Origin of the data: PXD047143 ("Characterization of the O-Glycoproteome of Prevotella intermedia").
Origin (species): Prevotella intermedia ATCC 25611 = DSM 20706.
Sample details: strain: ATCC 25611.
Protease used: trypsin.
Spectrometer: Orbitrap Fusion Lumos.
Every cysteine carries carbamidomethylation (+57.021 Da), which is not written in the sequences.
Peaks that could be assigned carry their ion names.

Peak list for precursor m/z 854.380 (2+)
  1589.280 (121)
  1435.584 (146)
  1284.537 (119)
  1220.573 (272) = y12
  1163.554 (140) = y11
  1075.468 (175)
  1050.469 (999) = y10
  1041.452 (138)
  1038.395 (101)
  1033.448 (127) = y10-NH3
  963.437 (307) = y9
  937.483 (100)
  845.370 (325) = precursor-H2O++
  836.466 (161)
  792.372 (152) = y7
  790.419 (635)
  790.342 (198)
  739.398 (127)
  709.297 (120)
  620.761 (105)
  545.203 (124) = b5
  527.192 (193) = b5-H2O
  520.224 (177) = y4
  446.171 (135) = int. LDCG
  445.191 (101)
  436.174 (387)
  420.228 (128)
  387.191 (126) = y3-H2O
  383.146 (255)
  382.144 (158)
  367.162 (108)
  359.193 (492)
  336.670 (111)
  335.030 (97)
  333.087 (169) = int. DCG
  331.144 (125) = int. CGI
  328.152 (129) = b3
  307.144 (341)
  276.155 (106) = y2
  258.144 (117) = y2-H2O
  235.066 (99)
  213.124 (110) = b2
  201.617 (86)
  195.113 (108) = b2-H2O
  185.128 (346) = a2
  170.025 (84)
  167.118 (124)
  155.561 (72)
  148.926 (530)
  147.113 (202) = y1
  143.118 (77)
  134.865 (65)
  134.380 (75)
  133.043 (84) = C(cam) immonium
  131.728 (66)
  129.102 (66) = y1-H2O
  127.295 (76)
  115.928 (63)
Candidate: (ac)-GLDCGISGNSGKDEEK 80% / anything else 20%
Neutral mass: 1706.745 Da